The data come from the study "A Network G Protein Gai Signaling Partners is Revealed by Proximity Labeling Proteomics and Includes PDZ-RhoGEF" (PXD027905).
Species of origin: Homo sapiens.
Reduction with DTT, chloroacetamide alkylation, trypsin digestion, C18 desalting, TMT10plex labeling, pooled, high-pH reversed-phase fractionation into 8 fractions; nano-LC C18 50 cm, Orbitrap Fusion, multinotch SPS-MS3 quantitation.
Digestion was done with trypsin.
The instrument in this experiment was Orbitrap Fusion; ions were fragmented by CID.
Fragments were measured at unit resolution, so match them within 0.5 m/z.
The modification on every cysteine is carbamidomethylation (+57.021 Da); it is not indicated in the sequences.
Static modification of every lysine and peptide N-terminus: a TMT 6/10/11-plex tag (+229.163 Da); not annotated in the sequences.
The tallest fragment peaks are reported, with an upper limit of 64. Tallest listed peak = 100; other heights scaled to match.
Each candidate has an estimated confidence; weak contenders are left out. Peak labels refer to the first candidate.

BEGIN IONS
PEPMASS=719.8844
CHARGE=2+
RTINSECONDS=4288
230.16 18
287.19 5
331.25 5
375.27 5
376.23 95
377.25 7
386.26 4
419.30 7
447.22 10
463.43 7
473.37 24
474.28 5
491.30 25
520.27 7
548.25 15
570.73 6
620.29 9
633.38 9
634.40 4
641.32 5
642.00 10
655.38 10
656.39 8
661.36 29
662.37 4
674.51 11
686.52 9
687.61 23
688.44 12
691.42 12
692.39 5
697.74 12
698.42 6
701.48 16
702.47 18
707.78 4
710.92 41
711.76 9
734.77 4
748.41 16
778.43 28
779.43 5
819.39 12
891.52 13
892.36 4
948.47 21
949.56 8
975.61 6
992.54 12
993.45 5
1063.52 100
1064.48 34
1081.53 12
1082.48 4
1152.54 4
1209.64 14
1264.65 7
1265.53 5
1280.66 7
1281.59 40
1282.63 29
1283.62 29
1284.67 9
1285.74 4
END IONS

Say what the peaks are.
376.23	y1
491.30	y2
620.29	y3
691.42	y4
778.43	y5
891.52	y6
992.54	y7
1152.54	y8
287.19	b1
447.22	b2
548.25	b3
661.36	b4
748.41	b5
819.39	b6
948.47	b7
1063.52	b8
473.37	y2-H2O
975.61	y7-NH3
419.30	a2
520.27	a3
633.38	a4
710.92	prec-H2O++
377.25	y1 isotope
662.37	b4 isotope
692.39	y4 isotope
779.43	y5 isotope
892.36	y6 isotope
949.56	b7 isotope
993.45	y7 isotope
1064.48	b8 isotope

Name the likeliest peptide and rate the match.
GCTLSAEDK
Posterior probability: 0.99

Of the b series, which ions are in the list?
b1, b2, b3, b4, b5, b6, b7 and b8.